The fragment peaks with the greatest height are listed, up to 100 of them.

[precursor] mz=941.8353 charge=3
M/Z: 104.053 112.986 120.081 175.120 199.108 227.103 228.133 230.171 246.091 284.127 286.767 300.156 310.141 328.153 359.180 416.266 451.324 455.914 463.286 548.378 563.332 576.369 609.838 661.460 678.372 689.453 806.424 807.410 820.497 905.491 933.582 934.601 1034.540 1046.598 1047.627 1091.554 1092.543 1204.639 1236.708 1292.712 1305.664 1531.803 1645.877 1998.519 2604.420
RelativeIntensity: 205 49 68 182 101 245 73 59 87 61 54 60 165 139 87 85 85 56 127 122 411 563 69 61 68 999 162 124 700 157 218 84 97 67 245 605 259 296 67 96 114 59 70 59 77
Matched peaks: 689.453 b4 | 820.497 b5 | 1091.554 y9 | 576.369 b3 | 563.332 y4 | 1204.639 y10 | 1047.627 b7 | 227.103 internal-PE | 933.582 b6 | 104.053 immonium M | 175.120 y1 | 310.141 internal-PET-H2O | 806.424 y6 | 905.491 y7 | 328.153 internal-PET | 463.286 b2 | 548.378 a3 | 199.108 internal-PE-CO | 1034.540 y8 | 1292.712 b10 | 359.180 internal-MLN | 246.091 internal-NM | 416.266 y3 | 120.081 immonium F | 661.460 a4 | 284.127 internal-GPE | 300.156 internal-LGE
Rank 1: [+304.2071]-TGILMLNMGGPETLGEVQDFLQR - 99%
PTMs: a TMTpro tag on the N-terminus; Molecular formula: C117[13C]7H204N30[15N]2O38S2; Precursor mass error: +7.4 ppm; Backbone bonds with an ion: 15 of 22; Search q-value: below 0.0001; Protein match: Ferrochelatase, mitochondrial (Fech, P22315); Residues the ladder does not order: T1-G2, M8-G10, P11-T13, Q18-D19, L21-Q22

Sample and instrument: The origin of the sample is Mus musculus. Chronic restraint stress was used to model depression in mice, and proteins of the medial prefrontal cortex were compared between stressed and control mice by TMT-labelled quantitative proteomics. Differential proteins were analysed for functional enrichment, pointing to synaptic function, autophagy and Wnt2b/beta-catenin signalling. The protein sample was treated with trypsin for digestion. Mass spectrometer used: Orbitrap Fusion Lumos.